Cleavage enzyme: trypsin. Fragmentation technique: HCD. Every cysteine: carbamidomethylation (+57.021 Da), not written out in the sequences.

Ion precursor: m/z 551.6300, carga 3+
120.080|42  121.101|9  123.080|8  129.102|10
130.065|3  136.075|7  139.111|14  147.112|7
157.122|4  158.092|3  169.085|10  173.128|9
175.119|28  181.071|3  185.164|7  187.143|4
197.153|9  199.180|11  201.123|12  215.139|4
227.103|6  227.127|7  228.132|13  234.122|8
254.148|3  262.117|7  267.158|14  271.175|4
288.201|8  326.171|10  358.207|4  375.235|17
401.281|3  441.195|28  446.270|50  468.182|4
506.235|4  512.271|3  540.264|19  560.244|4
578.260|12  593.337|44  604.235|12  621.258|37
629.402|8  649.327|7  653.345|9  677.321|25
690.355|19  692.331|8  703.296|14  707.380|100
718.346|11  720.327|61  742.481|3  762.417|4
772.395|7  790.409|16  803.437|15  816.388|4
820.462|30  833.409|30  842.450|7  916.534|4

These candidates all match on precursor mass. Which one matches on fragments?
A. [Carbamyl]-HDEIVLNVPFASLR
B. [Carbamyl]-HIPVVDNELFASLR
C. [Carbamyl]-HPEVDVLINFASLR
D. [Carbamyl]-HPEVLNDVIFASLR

C.

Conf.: 0.99
Marked peaks: 175.119 y1 +R, 288.201 y2 +L, 375.235 y3 +S, 446.270 y4 +A, 593.337 y5 +F, 707.380 y6 +N, 820.462 y7 +I, 181.071 b1 +[Carbamyl]-H, 506.235 b4 +PEV, 621.258 b5 +D, 720.327 b6 +V, 833.409 b7 +L, 158.092 y1-NH3, 271.175 y2-NH3, 358.207 y3-NH3, 690.355 y6-NH3, 803.437 y7-NH3, 692.331 a6, 173.128 internal SL-CO, 201.123 internal SL, 227.103 internal PE, 228.132 internal IN, 234.122 internal NF-CO, 262.117 internal NF, 326.171 internal PEV, 441.195 internal PEVD, 540.264 internal PEVDV, 653.345 internal PEVDVL, 120.080 imm F